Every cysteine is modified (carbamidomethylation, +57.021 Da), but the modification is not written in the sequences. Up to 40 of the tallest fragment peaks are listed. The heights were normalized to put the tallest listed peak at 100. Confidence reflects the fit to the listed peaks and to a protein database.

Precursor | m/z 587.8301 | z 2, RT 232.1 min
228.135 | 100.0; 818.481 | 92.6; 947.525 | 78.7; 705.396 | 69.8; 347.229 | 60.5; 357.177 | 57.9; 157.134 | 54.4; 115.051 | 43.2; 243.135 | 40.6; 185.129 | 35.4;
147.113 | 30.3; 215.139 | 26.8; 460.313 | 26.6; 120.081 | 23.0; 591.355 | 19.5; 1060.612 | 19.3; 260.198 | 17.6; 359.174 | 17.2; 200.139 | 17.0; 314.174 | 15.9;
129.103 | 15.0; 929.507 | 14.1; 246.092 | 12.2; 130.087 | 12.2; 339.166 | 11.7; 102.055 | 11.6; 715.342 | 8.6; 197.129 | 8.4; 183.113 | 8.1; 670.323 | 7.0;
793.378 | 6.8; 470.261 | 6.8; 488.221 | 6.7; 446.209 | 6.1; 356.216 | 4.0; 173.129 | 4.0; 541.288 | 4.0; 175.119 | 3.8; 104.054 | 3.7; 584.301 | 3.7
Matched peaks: 147.113 y1 +K, 260.198 y2 +L, 347.229 y3 +S, 460.313 y4 +L, 591.355 y5 +M, 705.396 y6 +N, 818.481 y7 +L, 947.525 y8 +E, 1060.612 y9 +L, 115.051 b1 +(carb)-A, 228.135 b2 +L, 357.177 b3 +E, 470.261 b4 +L, 584.301 b5 +N, 715.342 b6 +M, 129.103 y1-H2O, 130.087 y1-NH3, 929.507 y8-H2O, 339.166 b3-H2O, 200.139 a2, 215.139 internal-LE-CO, 243.135 internal-LE, 246.092 internal-NM, 356.216 internal-LEL, 359.174 internal-LNM, 446.209 internal-NMLS, 488.221 internal-ELNM, 102.055 imm E, 104.054 imm M
Ranking:
  (carb)-ALELNMLSLK | 0.99
Modifications: carbamylation on the N-terminus | Monoisotopic mass: 1173.6427 Da | Precursor error: +2.5 ppm | Explained intensity: 83% | Protein: Phosphoserine aminotransferase (PSAT1, Q9Y617) | Position in protein: 324-333 | Taxon: Homo sapiens | Precursor neutral mass: 1173.646 Da | Order taken from the database: none

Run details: The biological material was derived from Homo sapiens. Recorded for this sample: material: cell line; strain: IGROV1CP. Protease: trypsin. Fragmentation type: HCD.